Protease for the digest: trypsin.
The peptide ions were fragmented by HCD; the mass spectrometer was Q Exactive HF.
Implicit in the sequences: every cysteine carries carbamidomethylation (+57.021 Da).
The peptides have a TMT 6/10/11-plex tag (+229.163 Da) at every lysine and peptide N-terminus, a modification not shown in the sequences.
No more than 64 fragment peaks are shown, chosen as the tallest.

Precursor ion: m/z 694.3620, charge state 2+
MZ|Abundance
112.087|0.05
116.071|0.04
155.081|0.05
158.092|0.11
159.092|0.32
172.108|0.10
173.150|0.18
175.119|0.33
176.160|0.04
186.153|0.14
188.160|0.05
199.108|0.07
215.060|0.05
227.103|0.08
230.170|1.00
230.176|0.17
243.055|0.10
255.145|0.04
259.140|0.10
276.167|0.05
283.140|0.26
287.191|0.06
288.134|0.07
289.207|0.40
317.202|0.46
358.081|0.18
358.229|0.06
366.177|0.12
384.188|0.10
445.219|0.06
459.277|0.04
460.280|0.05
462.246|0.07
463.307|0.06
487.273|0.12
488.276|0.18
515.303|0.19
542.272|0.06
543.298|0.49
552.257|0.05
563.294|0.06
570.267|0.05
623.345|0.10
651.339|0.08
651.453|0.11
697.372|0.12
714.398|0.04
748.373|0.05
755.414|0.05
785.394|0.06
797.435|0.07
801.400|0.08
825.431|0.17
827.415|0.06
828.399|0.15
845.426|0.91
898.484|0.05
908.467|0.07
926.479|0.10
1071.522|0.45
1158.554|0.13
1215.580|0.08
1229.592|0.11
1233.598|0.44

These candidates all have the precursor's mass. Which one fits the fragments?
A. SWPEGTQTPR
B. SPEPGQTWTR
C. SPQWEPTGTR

Answer: B, SPEPGQTWTR.

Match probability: 99%
Peak assignments:
* 230.170 = intact tag
* 845.426 = y7
* 543.298 = b3
* 317.202 = b1
* 1071.522 = y9
* 289.207 = a1
* 175.119 = y1
* 159.092 = immonium W
* 283.140 = internal-PGQ
* 515.303 = a3
* 825.431 = b6
* 828.399 = y7-NH3
* 366.177 = y6-NH3++
* 697.372 = b5
* 158.092 = y1-NH3
* 926.479 = b7
* 259.140 = y2-NH3
* 384.188 = internal-PGQT
* 227.103 = internal-PE
* 199.108 = internal-PE-CO
* 462.246 = y3
* 288.134 = internal-TW
* 908.467 = b7-H2O
* 797.435 = a6
* 445.219 = y3-NH3
* 563.294 = y4
* 827.415 = y7-H2O
* 276.167 = y2
* 112.087 = immonium R-NH3
* 570.267 = internal-PGQTW
* 748.373 = y6
* 155.081 = internal-PG
* 898.484 = a7